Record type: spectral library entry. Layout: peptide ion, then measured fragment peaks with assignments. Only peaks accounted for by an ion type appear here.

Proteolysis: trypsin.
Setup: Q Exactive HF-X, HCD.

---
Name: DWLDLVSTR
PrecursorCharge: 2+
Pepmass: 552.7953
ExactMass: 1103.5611
moz: [159.094, 175.121, 185.167, 201.126, 213.163, 229.121, 259.143, 274.122, 276.170, 284.107, 302.117, 328.191, 342.204, 346.175, 363.203, 415.202, 444.261, 462.272, 530.231, 575.358, 643.317, 672.380, 673.363, 690.386, 785.455, 803.471]
int: [72, 219, 111, 65, 74, 70, 21, 993, 40, 341, 868, 16, 51, 43, 268, 64, 16, 329, 82, 467, 20, 34, 21, 999, 33, 978]
label: ["immonium W", "y1", "internal-LV-CO", "internal-LD-CO", "internal-LV", "internal-LD", "y2-NH3", "a2", "y2", "b2-H2O", "b2", "internal-DLV", "internal-LDL", "y3-NH3", "y3", "b3", "y4-H2O", "y4", "b4", "y5", "b5", "y6-H2O", "y6-NH3", "y6", "y7-H2O", "y7"]
Certainty: near certain, 99%

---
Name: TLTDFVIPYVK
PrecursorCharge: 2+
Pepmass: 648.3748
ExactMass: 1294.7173
moz: [120.083, 129.104, 136.078, 147.115, 187.147, 215.142, 246.185, 316.192, 360.197, 364.154, 463.228, 506.303, 560.278, 619.393, 718.466, 865.526, 980.560, 1064.566, 1081.608]
int: [999, 17, 30, 21, 264, 103, 16, 14, 24, 24, 26, 174, 17, 42, 28, 39, 23, 49, 60]
label: ["immonium F", "y1-H2O", "immonium Y", "y1", "a2", "b2", "y2", "b3", "internal-PYV", "internal-TDF", "internal-TDFV", "y4", "b5-H2O", "y5", "y6", "y7", "y8", "y9-NH3", "y9"]
Certainty: near certain, 99%

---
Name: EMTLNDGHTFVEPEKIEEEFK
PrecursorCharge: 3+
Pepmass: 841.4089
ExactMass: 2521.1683
moz: [102.057, 120.083, 129.104, 130.088, 147.115, 187.147, 215.142, 227.106, 233.098, 243.083, 261.093, 294.185, 344.131, 355.202, 362.143, 405.218, 423.230, 424.163, 457.218, 461.754, 552.275, 574.803, 630.320, 639.319, 681.317, 721.031, 726.373, 754.712, 794.402, 798.394, 812.920, 835.405, 909.961, 922.499, 967.474, 981.422, 1015.497, 1024.496, 1051.544, 1081.041, 1122.562, 1128.494, 1131.567, 1148.597, 1227.563, 1245.570, 1277.644, 1356.602, 1374.612, 1376.702, 1523.779]
int: [182, 193, 386, 160, 361, 208, 145, 130, 999, 154, 417, 687, 712, 121, 321, 79, 118, 69, 153, 113, 125, 853, 195, 81, 194, 111, 73, 324, 297, 73, 108, 665, 307, 157, 331, 71, 144, 748, 96, 343, 130, 121, 605, 674, 110, 87, 185, 219, 153, 108, 89]
label: ["a1", "immonium F", "y1-H2O", "y1-NH3", "y1", "internal-TL-CO", "internal-TL", "internal-EP", "a2", "b2-H2O", "b2", "y2", "b3-H2O", "internal-PEK", "b3", "y3-H2O", "y3", "internal-NDGH", "b4-H2O", "y7++", "y4", "y9++", "y10-H2O++", "y10++", "y5", "y18+++", "internal-PEKIEE", "y19+++", "y6", "y20+++", "y13++", "p-H2O+++", "y15++", "y7", "y16++", "b9-H2O", "y17-H2O++", "y17++", "y8", "y18++", "y19-H2O++", "b10-H2O", "y19++", "y9", "b11-H2O", "b11", "y10", "b12-H2O", "b12", "y11", "y12"]
Certainty: near certain, 99%